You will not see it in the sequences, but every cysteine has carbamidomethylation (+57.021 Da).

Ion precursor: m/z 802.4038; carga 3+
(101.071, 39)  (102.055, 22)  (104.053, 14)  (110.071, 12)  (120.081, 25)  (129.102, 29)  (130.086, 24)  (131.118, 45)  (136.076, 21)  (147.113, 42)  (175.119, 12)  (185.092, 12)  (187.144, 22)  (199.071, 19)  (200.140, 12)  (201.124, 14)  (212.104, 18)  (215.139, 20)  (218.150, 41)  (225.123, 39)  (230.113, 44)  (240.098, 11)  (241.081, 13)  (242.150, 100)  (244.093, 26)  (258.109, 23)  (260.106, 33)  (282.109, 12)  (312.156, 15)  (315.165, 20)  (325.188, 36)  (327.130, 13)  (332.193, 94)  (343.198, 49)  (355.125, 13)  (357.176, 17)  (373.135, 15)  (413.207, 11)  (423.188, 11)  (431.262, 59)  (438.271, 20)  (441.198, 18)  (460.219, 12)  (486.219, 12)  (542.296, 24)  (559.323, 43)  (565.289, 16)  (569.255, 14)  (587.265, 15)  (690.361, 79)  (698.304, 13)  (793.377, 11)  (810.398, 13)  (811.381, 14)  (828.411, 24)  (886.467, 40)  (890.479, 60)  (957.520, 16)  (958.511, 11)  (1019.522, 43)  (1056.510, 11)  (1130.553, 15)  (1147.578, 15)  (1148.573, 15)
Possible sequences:
1. IQTIENELDTTQESLMQVNAK | firm
PTMs: none
Theoretical neutral mass: 2404.1792 Da
Precursor mass error: +4.3 ppm
Explained intensity: 77%
Bond coverage: 12 of 20
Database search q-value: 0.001
From protein: Tropomyosin (R4J9C9)
Location: 50-70
Measured neutral mass: 2404.190 Da
Stretches of unproven order: I1-Q2, I4-E7, L8-T11, S14-L15
Interpreted peaks:
(101.071, 39) [immonium Q]  (102.055, 22) [immonium E]  (104.053, 14) [immonium M]  (110.071, 12) [none]  (120.081, 25) [none]  (129.102, 29) [y1-18]  (130.086, 24) [y1-17]  (131.118, 45) [none]  (136.076, 21) [none]  (147.113, 42) [y1]  (175.119, 12) [none]  (185.092, 12) [none]  (187.144, 22) [int(TI-28)]  (199.071, 19) [none]  (200.140, 12) [y2-18]  (201.124, 14) [y2-17]  (212.104, 18) [int(QT-18)]  (215.139, 20) [int(TI)]  (218.150, 41) [y2]  (225.123, 39) [b2-17]  (230.113, 44) [int(QT)]  (240.098, 11) [int(QE-18)]  (241.081, 13) [none]  (242.150, 100) [b2]  (244.093, 26) [int(EN)]  (258.109, 23) [int(QE)]  (260.106, 33) [int(MQ)]  (282.109, 12) [none]  (312.156, 15) [none]  (315.165, 20) [y3-17]  (325.188, 36) [b3-18]  (327.130, 13) [none]  (332.193, 94) [y3]  (343.198, 49) [b3]  (355.125, 13) [int(ENE-18)]  (357.176, 17) [int(IEN)]  (373.135, 15) [int(ENE)]  (413.207, 11) [none]  (423.188, 11) [none]  (431.262, 59) [y4]  (438.271, 20) [b4-18]  (441.198, 18) [none]  (460.219, 12) [none]  (486.219, 12) [int(IENE)]  (542.296, 24) [y5-17]  (559.323, 43) [y5]  (565.289, 16) [y10-18^2]  (569.255, 14) [none]  (587.265, 15) [none]  (690.361, 79) [y6]  (698.304, 13) [none]  (793.377, 11) [none]  (810.398, 13) [b7-18]  (811.381, 14) [b7-17]  (828.411, 24) [b7]  (886.467, 40) [none]  (890.479, 60) [y8]  (957.520, 16) [none]  (958.511, 11) [none]  (1019.522, 43) [y9]  (1056.510, 11) [none]  (1130.553, 15) [y10-17]  (1147.578, 15) [y10]  (1148.573, 15) [y10+i]

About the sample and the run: Peptides were produced with trypsin as the protease. For these measurements the instrument was Q Exactive Plus and fragmentation was done by HCD.